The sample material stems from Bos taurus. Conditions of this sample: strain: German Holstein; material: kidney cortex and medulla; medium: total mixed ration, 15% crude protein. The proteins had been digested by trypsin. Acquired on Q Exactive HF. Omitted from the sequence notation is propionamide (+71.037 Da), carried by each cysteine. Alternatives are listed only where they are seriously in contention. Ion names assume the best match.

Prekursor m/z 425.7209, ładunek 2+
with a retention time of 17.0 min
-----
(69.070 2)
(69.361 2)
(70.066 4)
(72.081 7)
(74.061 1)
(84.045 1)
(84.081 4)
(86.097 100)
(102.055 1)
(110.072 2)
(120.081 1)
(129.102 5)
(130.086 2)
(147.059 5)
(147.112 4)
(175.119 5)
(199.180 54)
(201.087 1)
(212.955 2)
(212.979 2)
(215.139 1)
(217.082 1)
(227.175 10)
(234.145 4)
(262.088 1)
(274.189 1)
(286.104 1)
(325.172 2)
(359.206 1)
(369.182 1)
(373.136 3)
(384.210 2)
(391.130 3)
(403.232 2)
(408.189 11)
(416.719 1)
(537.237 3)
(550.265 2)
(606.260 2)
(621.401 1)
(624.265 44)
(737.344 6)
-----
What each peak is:
| m/z | ion |
|---|---|
| 147.112 | y1+ +K |
| 234.145 | y2+ +S |
| 408.189 | y3+ +C |
| 537.237 | y4+ +E |
| 624.265 | y5+ +S |
| 737.344 | y6+ +I |
| 369.182 | y6++ |
| 227.175 | b2+ +II |
| 129.102 | y1-H2O+ |
| 130.086 | y1-NH3+ |
| 606.260 | y5-H2O+ |
| 199.180 | a2+ |
| 416.719 | prec-H2O++ |
| 217.082 | int(SE) |
| 391.130 | int(SEC) |
| 84.045 | imm E-H2O |
| 84.081 | imm K-NH3 |
| 86.097 | imm L/I |
| 102.055 | imm E |
First choice: IISECSK (prob. 99%)
Modified residues: only the fixed ones; Molecular formula: C35H63N9O13S; Theoretical neutral mass: 849.4266 Da; Share of listed intensity explained: 83%; Cleavages seen: 6 of 6; Source protein: Mitochondrial import receptor subunit TOM70 (TOMM70, Q08E34); Order taken from the database: none